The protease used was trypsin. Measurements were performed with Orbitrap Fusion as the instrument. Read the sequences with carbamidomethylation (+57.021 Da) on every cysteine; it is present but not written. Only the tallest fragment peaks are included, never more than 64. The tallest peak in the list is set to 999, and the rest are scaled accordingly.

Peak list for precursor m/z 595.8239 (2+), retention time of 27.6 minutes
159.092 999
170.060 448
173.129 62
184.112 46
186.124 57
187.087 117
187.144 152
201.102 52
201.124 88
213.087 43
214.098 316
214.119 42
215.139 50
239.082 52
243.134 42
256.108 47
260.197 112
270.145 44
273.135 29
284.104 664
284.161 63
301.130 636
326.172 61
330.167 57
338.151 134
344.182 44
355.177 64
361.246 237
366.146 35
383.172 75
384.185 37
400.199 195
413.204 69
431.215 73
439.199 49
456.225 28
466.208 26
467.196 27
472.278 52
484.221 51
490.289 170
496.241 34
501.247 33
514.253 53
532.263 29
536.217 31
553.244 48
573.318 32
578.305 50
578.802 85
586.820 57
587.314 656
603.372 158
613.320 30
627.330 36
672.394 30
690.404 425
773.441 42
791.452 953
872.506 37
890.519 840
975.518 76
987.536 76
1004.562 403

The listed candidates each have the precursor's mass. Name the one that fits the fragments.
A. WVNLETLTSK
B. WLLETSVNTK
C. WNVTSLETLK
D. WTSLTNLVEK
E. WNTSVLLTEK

Result: C, WNVTSLETLK. b and y ions matched to peaks: 3 for A, 1 for B, 11 for C, 1 for D and 5 for E.

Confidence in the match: 0.99
Fragment matches: {"y2 +LK": 260.197, "y3 +T": 361.246, "y4 +E": 490.289, "y5 +L": 603.372, "y6 +S": 690.404, "y7 +T": 791.452, "y8 +V": 890.519, "y9 +N": 1004.562, "b2 +WN": 301.130, "b3 +V": 400.199, "b4 +T": 501.247, "y4-18": 472.278, "y6-18": 672.394, "y7-18": 773.441, "y8-18": 872.506, "y9-17": 987.536, "b2-17": 284.104, "b3-17": 383.172, "b4-17": 484.221, "a2": 273.135, "prec-18^2": 586.820, "prec-17^2": 587.314, "int. VT-28": 173.129, "int. NV-28": 186.124, "int. TL-28": 187.144, "int. VT": 201.124, "int. NV": 214.119, "int. TL": 215.139, "int. LE": 243.134, "int. LET-18": 326.172, "int. SLE": 330.167, "int. LET": 344.182, "int. TSLE": 431.215, "imm W": 159.092}